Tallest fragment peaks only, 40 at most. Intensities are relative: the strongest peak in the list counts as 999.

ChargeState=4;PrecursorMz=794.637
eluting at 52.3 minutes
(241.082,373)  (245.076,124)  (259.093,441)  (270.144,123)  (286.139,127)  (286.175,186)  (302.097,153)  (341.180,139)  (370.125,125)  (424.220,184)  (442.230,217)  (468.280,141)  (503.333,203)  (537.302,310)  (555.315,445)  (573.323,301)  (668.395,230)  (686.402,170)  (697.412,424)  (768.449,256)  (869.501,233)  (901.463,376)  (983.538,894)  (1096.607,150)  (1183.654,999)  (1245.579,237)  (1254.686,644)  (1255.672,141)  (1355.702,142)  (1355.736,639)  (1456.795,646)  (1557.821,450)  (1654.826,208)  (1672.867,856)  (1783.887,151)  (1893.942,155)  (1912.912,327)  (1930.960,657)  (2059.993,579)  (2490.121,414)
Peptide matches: {"TLASSILGDEEEEEDTTTASINTAGHSLKR": "99%"}
PTMs: none | Intensity explained: 89% | Bonds covered: 18 of 29 | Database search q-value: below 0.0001 | From protein: Nucleoporin NUP82 (SMACR_05282, A0A8S8ZLS3) | Location: 789-818 | Taxon: Sordaria macrospora | Measured neutral mass: 3174.519 Da
Assignments:
241.082: internal EE-H2O
245.076: internal DE
259.093: internal EE
286.139: internal LGD
286.175: b3
302.097: internal GDE
442.230: b5-H2O
503.333: y4
555.315: b6-H2O
573.323: b6
668.395: b7-H2O
686.402: b7
697.412: y6
768.449: y7
869.501: y8
901.463: y17++
983.538: y9
1096.607: y10
1183.654: y11
1245.579: b12
1254.686: y12
1355.736: y13
1456.795: y14
1557.821: y15
1654.826: y16-H2O
1672.867: y16
1783.887: y17-H2O
1912.912: y18-H2O
1930.960: y18
2059.993: y19
2490.121: y23

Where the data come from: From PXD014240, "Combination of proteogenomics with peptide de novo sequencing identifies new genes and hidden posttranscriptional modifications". The sample originates from Sordaria macrospora. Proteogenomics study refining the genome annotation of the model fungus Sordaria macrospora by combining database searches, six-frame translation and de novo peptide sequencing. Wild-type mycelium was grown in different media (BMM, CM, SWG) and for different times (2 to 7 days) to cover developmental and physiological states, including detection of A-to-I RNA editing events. Sample details: strain: R19027 (wild type); genotype: wild type; genome: PRJNA391581; material: mycelium; time: 7 days; medium: BMM liquid medium; method: trypsin digestion, pH 8. The protein sample was treated with trypsin for digestion.